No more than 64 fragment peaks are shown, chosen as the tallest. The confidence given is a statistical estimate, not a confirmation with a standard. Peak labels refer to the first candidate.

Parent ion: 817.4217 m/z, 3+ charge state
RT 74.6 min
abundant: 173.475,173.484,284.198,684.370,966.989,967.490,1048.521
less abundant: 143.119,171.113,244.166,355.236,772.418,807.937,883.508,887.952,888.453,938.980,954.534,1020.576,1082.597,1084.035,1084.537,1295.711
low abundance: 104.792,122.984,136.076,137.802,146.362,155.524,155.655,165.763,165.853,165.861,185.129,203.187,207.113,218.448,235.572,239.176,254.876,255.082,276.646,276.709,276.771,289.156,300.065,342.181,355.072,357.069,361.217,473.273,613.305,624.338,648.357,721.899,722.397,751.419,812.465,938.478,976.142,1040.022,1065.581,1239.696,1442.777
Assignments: 136.076: Y immonium, 143.119: a2+, 171.113: b2+, 185.129: int. IA, 284.198: b3+, 342.181: int. GGVQ, 355.236: b4+, 473.273: y5+, 648.357: y14++, 684.370: y7+, 721.899: y15++, 722.397: y15++ M+1, 772.418: y16++, 807.937: y17++, 812.465: y8+, 883.508: y9+, 887.952: y18++, 888.453: y18++ M+1, 938.478: y19++, 938.980: y19++ M+1, 954.534: y10+, 966.989: y20++, 967.490: y20++ M+1, 1048.521: y21++, 1065.581: y11-NH3+, 1082.597: y11+, 1084.035: y22++, 1084.537: y22++ M+1, 1295.711: y14+, 1442.777: y15+
Rank 1: AVIAYGTC[+57.0215]ATFGGVQAAKPNPTGAK
P(correct): 0.99
Not ruled out: none
Elemental formula: C108H172N30O33S; Monoisotopic mass: 2449.2424 Da; Matched intensity: 63%; Bond coverage: 16 of 24; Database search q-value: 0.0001; Neutral mass: 2449.243 Da; Residues the ladder does not order: A1-V2, G12-V14, P19-N20, P21-K25

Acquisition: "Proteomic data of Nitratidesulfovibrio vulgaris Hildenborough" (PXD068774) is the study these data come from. The specimen is from Nitratidesulfovibrio vulgaris str. Hildenborough. Recorded for this sample: strain: Hildenborough DSM 644; material: whole cell pellet; treatment: no sulfamethoxazole; dose: 0 µM; medium: hydrogen, acetate, sulfate; time: day 31, late stationary phase; extract: tryptic digest of crude extract. enzyme=trypsin. Instrument: Orbitrap Fusion; fragmentation: HCD.